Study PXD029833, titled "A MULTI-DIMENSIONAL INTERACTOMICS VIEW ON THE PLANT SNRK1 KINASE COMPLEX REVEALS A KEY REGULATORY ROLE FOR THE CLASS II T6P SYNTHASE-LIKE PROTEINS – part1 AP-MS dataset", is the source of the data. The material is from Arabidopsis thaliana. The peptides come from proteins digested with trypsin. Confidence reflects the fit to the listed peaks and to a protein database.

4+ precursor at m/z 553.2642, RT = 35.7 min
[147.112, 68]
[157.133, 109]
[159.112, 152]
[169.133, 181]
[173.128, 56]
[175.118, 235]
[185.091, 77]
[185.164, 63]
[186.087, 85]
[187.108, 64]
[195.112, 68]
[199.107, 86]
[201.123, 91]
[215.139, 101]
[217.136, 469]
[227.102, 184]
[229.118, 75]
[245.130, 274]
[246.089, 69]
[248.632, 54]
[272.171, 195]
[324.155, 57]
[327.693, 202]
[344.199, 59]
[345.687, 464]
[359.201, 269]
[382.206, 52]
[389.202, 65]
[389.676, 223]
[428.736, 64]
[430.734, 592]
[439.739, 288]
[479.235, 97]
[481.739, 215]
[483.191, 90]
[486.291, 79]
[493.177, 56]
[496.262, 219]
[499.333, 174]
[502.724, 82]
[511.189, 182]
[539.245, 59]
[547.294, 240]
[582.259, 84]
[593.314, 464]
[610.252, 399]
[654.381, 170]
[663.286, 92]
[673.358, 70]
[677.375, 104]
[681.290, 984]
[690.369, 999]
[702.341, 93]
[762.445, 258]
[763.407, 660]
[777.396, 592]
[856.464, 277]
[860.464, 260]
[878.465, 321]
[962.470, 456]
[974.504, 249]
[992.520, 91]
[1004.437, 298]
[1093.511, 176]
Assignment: SDGNHVAPPELMGQSPPHSPR (confident)
Modifications: none; Molecular formula: C93H144N30O31S; Precursor mass error: -2.6 ppm; Matched intensity: 61%; Backbone bonds with an ion: 14 of 20; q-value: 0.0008; Specificity: one end was not made by the enzyme
Identified fragments:
m/z 175.118: y1
m/z 272.171: y2
m/z 359.201: y3
m/z 496.262: y4
m/z 248.632: y4^2
m/z 593.314: y5
m/z 690.369: y6
m/z 345.687: y6^2
m/z 777.396: y7
m/z 389.202: y7^2
m/z 962.470: y9
m/z 481.739: y9^2
m/z 1093.511: y10
m/z 511.189: b5
m/z 610.252: b6
m/z 681.290: b7
m/z 389.676: b8^2
m/z 1004.437: b10
m/z 502.724: b10^2
m/z 479.235: y4-17
m/z 493.177: b5-18
m/z 663.286: b7-18
m/z 483.191: a5
m/z 582.259: a6
m/z 185.091: internal-SP
m/z 186.087: internal-GQ
m/z 195.112: internal-PP
m/z 199.107: internal-PE-28
m/z 217.136: internal-LM-28
m/z 227.102: internal-PE
m/z 245.130: internal-LM
m/z 324.155: internal-PPE